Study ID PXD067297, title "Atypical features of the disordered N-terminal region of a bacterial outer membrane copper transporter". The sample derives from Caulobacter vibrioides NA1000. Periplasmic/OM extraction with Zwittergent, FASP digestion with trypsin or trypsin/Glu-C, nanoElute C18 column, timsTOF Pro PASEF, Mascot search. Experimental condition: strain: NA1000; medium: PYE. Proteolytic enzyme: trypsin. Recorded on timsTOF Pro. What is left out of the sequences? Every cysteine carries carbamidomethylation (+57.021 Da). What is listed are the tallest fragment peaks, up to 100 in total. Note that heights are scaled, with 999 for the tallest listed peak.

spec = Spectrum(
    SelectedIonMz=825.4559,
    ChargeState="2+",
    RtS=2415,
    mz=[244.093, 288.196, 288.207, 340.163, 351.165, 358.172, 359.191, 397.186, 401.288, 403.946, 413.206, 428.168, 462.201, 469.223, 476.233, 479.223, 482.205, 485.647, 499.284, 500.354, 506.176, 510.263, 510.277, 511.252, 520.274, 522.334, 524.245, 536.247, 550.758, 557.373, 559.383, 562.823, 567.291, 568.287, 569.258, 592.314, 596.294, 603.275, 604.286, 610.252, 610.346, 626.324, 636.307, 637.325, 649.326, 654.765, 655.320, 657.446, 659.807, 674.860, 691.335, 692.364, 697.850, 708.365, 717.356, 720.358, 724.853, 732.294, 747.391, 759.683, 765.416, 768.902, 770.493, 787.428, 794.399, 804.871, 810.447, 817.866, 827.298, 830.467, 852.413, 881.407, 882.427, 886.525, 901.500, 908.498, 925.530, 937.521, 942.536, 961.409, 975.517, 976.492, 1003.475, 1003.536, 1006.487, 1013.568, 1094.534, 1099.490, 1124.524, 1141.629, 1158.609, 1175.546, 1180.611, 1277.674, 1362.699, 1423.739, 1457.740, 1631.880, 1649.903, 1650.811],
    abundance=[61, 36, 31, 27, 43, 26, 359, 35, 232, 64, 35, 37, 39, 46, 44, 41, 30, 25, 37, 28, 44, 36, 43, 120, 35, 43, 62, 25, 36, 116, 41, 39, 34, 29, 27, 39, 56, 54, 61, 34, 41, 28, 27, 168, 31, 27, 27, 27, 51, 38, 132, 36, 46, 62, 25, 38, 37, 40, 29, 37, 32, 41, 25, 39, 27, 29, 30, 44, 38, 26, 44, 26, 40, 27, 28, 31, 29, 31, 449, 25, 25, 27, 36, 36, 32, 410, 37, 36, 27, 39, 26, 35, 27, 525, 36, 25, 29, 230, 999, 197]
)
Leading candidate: LLD[Dehydrated]QGQAGDNVGVLLR, 85%
Theoretical neutral mass: 1648.8897 Da | Precursor mass error: +4.6 ppm | Backbone bonds with an ion: 10 of 15 | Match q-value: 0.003 | From protein: Elongation factor Tu (tufA, Q99QM0) | Location: 267-282 | Taxon: Caulobacter vibrioides
Peak identities: 244.09: int. AGD, 288.21: y2+, 401.29: y3+, 500.35: y4+, 557.37: y5+, 637.33: b6+, 691.34: b7-NH3+, 708.37: b7+, 747.39: b8-H2O+, 768.90: y15++, 770.49: y7+, 942.54: y9+, 1013.57: y10+, 1141.63: y11+, 1362.70: b14+, 1423.74: y14+